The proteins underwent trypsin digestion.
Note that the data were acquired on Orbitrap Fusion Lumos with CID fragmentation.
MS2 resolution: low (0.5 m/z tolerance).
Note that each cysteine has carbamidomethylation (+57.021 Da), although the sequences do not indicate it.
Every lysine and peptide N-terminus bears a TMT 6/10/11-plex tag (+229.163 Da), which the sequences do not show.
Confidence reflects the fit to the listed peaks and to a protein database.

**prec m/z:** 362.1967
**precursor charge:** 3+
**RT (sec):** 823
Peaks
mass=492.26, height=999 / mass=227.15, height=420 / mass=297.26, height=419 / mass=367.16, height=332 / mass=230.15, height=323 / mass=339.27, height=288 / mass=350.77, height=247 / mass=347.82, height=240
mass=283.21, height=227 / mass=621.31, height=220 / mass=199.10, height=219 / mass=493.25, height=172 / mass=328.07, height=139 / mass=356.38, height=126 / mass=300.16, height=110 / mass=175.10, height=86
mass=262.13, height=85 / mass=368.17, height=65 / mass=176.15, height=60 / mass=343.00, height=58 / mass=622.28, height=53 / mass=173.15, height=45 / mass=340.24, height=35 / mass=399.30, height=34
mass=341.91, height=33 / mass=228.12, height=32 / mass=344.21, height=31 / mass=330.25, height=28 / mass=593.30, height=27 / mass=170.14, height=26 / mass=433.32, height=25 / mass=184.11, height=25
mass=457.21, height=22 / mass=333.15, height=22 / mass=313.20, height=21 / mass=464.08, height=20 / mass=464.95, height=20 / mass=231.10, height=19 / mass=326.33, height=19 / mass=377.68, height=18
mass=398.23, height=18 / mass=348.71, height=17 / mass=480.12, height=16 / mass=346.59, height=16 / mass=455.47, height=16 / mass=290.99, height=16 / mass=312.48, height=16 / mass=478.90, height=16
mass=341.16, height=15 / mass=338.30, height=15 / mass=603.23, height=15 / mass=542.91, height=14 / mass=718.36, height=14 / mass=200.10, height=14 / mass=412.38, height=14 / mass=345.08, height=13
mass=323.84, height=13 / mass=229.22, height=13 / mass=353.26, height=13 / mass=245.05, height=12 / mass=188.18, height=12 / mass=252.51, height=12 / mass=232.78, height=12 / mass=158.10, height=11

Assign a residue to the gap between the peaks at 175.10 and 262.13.
Spacing 87.03 -> serine (S), residue mass 87.03.

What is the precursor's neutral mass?
The calculation (m/z − 1.00728) × 3 returns 1083.568 Da.

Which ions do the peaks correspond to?
175.10 [y1 +R], 262.13 [y2 +S], 492.26 [y4 +MV], 621.31 [y5 +E], 367.16 [b1 +H], 184.11 [b1²⁺], 593.30 [b3 +PE], 297.26 [b3²⁺], 350.77 [y6-H2O²⁺], 339.27 [a1], 356.38 [prec-H2O³⁺], 368.17 [b1 M+1], 493.25 [y4 M+1], 622.28 [y5 M+1]

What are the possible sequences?
HPEMVSR
Assignment confidence: 0.95
Not ruled out: none

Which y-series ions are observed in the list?
y1, y2, y4 and y5.

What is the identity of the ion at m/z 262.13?
m/z 262.13, ion y2, the last 2 residues (SR), charge 1+.

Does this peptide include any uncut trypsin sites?
Count: 0.